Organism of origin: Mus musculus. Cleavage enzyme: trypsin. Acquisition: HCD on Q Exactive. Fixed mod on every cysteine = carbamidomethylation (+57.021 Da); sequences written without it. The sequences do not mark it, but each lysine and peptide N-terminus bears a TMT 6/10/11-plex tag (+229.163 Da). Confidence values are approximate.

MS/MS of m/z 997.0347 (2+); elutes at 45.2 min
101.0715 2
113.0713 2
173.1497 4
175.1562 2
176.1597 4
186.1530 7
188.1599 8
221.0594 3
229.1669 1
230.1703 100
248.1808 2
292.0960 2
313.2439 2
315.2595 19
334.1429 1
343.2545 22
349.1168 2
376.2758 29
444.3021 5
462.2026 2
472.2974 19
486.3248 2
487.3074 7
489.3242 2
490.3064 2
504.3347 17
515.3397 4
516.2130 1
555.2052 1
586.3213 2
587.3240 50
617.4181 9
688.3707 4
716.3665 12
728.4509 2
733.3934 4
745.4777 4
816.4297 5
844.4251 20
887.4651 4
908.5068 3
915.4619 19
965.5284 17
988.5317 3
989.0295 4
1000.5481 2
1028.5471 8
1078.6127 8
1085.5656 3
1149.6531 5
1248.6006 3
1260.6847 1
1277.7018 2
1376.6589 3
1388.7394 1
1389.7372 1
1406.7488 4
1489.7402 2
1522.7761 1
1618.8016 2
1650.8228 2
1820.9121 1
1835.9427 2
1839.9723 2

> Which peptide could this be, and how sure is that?
IEDEQALGM(diox)QLQK, 90%

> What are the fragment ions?
376.2758 y1+, 504.3347 y2+, 617.4181 y3+, 745.4777 y4+, 908.5068 y5+, 965.5284 y6+, 1078.6127 y7+, 1149.6531 y8+, 1277.7018 y9+, 1406.7488 y10+, 1650.8228 y12+, 343.2545 b1+, 472.2974 b2+, 587.3240 b3+, 716.3665 b4+, 844.4251 b5+, 915.4619 b6+, 1028.5471 b7+, 1085.5656 b8+, 1248.6006 b9+, 1376.6589 b10+, 1489.7402 b11+, 486.3248 y2-H2O+, 487.3074 y2-NH3+, 728.4509 y4-NH3+, 1260.6847 y9-NH3+, 1388.7394 y10-H2O+, 1389.7372 y10-NH3+, 315.2595 a1+, 444.3021 a2+, 688.3707 a4+, 816.4297 a5+, 887.4651 a6+, 1000.5481 a7+, 988.5317 precursor-NH3++, 221.0594 internal-GM(diox), 292.0960 internal-M(diox)Q, 334.1429 internal-LGM(diox), 349.1168 internal-GM(diox)Q, 462.2026 internal-LGM(diox)Q, 101.0715 imm. Q, 230.1703 tag ion, 989.0295 precursor-NH3++ iso1

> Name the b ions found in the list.
b1, b2, b3, b4, b5, b6, b7, b8, b9, b10 and b11.

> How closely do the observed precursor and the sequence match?
Theoretical m/z = 997.0374, thus error = -2.8 ppm.

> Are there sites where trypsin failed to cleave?
No missed sites.

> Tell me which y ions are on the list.
y1, y2, y3, y4, y5, y6, y7, y8, y9, y10 and y12.